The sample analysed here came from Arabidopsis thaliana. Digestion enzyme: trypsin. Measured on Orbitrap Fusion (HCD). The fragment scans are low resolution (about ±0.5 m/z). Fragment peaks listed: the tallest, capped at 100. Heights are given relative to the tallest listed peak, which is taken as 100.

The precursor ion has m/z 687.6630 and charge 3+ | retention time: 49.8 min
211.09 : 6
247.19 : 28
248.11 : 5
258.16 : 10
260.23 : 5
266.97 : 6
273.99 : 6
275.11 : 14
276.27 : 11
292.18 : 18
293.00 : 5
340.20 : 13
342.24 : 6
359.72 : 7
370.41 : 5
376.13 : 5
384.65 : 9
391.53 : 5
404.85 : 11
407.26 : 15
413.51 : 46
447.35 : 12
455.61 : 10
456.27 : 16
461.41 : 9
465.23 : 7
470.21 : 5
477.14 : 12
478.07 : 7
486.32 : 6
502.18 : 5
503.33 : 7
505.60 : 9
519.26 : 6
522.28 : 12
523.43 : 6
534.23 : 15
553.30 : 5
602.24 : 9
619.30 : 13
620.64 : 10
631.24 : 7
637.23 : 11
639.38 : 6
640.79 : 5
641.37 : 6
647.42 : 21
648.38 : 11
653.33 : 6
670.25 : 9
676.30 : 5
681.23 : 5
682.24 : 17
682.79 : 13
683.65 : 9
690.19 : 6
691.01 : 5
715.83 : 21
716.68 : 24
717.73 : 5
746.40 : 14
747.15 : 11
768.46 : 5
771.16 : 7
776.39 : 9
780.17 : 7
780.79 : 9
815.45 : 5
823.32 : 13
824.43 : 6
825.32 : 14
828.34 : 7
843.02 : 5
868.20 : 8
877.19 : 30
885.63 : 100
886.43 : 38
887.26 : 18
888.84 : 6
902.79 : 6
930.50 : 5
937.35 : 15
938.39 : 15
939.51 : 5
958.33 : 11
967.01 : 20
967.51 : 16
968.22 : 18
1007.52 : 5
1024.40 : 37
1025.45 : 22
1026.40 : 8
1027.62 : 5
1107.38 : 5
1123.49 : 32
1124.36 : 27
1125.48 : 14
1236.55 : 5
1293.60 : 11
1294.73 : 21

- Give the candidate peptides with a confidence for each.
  {"KYPIEHGIVSNWDDMEK": "99%"}

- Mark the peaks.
  - 258.16: y2-H2O
- 275.11: b2-NH3
- 292.18: b2
- 384.65: b6^2+
- 407.26: y3
- 413.51: b7^2+ or b11^3+
- 519.26: b9^2+
- 522.28: y4
- 523.43: y4 M+1
- 631.24: b5
- 637.23: y5
- 647.42: y11^2+
- 715.83: y12^2+
- 768.46: b6
- 780.79: y13^2+
- 823.32: y6
- 824.43: y6 M+1
- 825.32: b7
- 885.63: y15^2+
- 937.35: y7
- 938.39: b8
- 939.51: b8 M+1
- 967.01: y16^2+
- 1024.40: y8
- 1025.45: y8 M+1
- 1123.49: y9
- 1124.36: y9 M+1
- 1236.55: y10
- 1293.60: y11

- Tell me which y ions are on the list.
  y3, y4, y5, y6, y7, y8, y9, y10, y11, y12, y13, y15 and y16.